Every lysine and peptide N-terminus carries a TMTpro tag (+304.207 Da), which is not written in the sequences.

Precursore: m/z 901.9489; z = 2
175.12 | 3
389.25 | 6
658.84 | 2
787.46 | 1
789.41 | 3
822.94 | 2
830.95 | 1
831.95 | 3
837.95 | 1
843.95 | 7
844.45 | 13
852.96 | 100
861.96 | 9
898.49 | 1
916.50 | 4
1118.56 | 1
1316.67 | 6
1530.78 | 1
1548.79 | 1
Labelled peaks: 852.96: p-H3PO4^2, 1316.67: b10-H3PO4, 389.25: y3, 916.50: y8, 789.41: b5-H3PO4, 175.12: y1, 658.84: b10-H3PO4^2, 787.46: y7, 1118.56: y10, 898.49: y8-H2O
Match: GS(ph)RSDELLGDLTR - 85%
Error: -3.5 ppm | Share of listed intensity explained: 76% | Cleavages seen: 5 of 12 | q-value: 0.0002

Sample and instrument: The sample: fraction: 5. Digestion protease: trypsin. Frag. method: HCD.